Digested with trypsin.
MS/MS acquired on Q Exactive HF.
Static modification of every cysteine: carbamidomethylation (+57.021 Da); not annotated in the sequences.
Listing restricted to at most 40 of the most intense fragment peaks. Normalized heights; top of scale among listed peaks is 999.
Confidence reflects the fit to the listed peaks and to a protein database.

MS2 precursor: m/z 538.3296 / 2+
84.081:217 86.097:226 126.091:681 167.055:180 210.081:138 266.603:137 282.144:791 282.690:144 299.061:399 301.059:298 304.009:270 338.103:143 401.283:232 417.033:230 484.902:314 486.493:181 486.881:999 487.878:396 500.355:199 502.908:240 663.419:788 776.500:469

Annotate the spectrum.
* 401.28 = y3
* 500.36 = y4
* 663.42 = y5
* 776.50 = y6
* 282.14 = b2-H2O
* 86.10 = immonium L/I
* 126.09 = immonium K(ac)-NH3

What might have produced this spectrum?
EK[Acetyl]IYVLLR
Chance of being right: 95%
Competing matches: -

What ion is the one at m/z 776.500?
You are looking at y6 at m/z 776.500, which corresponds to the last 6 residues (IYVLLR), charge 1+.

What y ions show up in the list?
y3, y4, y5 and y6.

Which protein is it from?
Enhancer of rudimentary homolog (Erh, P84089), residues 89 to 96.

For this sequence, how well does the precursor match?
theoretical_mz=538.3291; error=+0.9 ppm.